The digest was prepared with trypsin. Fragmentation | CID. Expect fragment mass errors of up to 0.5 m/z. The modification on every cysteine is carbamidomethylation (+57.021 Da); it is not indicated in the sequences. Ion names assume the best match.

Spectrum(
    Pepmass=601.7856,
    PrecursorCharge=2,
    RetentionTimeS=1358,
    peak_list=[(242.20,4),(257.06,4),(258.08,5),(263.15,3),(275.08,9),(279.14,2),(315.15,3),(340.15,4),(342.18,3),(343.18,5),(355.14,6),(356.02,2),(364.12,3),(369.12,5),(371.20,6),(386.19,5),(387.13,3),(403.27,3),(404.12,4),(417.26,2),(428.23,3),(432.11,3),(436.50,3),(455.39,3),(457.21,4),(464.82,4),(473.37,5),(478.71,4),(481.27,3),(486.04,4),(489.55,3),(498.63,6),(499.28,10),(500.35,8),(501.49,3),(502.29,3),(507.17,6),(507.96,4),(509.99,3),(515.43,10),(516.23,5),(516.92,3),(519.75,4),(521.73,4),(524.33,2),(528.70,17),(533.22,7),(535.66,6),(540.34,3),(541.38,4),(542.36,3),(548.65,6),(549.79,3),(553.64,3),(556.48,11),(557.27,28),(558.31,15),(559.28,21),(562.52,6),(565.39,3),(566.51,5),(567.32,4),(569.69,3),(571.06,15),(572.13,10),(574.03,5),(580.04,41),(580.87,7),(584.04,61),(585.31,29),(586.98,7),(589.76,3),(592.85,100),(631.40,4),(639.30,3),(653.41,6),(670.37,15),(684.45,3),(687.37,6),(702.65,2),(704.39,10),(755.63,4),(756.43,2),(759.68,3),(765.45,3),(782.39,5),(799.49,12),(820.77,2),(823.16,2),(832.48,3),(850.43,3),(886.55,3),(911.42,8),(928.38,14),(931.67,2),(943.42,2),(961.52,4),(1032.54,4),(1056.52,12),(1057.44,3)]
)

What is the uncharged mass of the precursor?
The calculation (m/z − 1.00728) × 2 returns 1201.557 Da.

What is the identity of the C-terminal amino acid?
Alanine (A).

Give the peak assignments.
275.08 [y3 +QGA], 404.12 [y4 +E], 533.22 [y5 +E], 704.39 [y6 +K[Carbamyl]], 832.48 [y7 +Q], 961.52 [y8 +E], 1032.54 [y9 +A], 242.20 [b3 +AVA], 371.20 [b4 +E], 499.28 [b5 +Q], 670.37 [b6 +K[Carbamyl]], 799.49 [b7 +E], 928.38 [b8 +E], 1056.52 [b9 +Q], 528.70 [b9^2+], 386.19 [y4-H2O], 943.42 [y8-H2O], 653.41 [b6-NH3], 782.39 [b7-NH3], 911.42 [b8-NH3], 343.18 [a4], 557.27 [b10^2+ or y10-H2O^2+], 592.85 [precursor-H2O^2+], 1057.44 [b9 iso1]

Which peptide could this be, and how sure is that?
AVAEQK[Carbamyl]EEQGA 0.90

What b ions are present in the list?
b3, b4, b5, b6, b7, b8 and b9.